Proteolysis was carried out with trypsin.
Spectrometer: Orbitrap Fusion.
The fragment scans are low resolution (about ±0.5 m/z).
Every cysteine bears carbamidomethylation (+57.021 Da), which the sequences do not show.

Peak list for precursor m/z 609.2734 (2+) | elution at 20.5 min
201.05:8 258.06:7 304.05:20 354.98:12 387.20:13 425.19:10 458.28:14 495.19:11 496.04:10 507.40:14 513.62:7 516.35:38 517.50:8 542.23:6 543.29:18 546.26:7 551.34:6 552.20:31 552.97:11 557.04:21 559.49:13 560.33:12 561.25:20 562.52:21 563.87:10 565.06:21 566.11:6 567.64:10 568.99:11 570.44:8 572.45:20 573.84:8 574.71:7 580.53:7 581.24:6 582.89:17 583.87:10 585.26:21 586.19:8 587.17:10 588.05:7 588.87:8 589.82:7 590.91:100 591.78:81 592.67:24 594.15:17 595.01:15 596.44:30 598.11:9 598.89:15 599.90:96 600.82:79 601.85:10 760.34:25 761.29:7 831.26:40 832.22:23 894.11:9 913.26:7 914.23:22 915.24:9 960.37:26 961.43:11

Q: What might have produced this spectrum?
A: DAAEANDNELR
How sure: 99%

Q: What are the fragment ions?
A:
760.34: y6
831.26: y7
960.37: y8
516.35: y9(2+)
552.20: y10(2+)
258.06: b3
387.20: b4
458.28: b5
913.26: b9-NH3
599.90: p-H2O(2+)
761.29: y6 13C
832.22: y7 13C
961.43: y8 13C

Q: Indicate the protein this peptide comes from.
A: Dihydroxyacetone kinase (B2M23_10075, A0AAC9QUE5), residues 245 to 255; it is shared, with other genes numbering 1.

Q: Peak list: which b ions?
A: b3, b4 and b5.

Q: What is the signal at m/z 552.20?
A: mz=552.20; ion=y10(2+); description=the last 10 residues (AAEANDNELR), charge 2+